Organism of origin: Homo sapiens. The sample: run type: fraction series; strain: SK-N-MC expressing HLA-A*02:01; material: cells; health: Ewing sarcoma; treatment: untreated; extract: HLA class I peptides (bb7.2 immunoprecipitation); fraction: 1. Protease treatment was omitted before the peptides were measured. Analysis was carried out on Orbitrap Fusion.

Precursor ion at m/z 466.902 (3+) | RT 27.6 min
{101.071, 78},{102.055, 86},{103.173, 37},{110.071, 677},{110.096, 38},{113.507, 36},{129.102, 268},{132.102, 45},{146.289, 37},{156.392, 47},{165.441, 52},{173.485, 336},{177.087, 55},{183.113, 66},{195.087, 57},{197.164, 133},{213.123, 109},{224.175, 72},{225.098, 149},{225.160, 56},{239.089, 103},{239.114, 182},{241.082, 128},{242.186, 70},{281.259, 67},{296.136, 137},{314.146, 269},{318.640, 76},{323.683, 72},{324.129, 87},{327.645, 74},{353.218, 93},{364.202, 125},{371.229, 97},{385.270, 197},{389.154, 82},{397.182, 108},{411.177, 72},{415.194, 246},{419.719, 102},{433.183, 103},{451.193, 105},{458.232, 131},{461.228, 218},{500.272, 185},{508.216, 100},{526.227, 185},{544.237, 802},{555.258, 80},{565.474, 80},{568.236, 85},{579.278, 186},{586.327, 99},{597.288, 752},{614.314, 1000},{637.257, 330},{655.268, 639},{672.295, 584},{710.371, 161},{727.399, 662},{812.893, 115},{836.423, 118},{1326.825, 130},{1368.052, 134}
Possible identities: {"KLEENLQETHSA": "99%"}
Modified residues: none
Matched intensity: 67%
Cleavages seen: 9 of 11
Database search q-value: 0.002
Source protein: Solute carrier family 35 member F2 (SLC35F2, Q8IXU6)
Measured neutral mass: 1397.684 Da
Peaks accounted for: Imm-Q (101.071); Imm-E (102.055); Imm-H (110.071); y2 (177.087); b2-H2O (224.175); internal HS (225.098); b2-NH3 (225.160); internal TH (239.114); b2 (242.186); y3-H2O (296.136); y3 (314.146); y6-H2O^2 (327.645); b3-H2O (353.218); b6^2 (364.202); b3 (371.229); y4-H2O (397.182); y4 (415.194); b7-NH3^2 (419.719); precursor-NH3^3 (461.228); b4 (500.272); y5-H2O (526.227); y5 (544.237); b5-NH3 (597.288); b5 (614.314); y6-NH3 (655.268); y6 (672.295); b6-NH3 (710.371); b6 (727.399)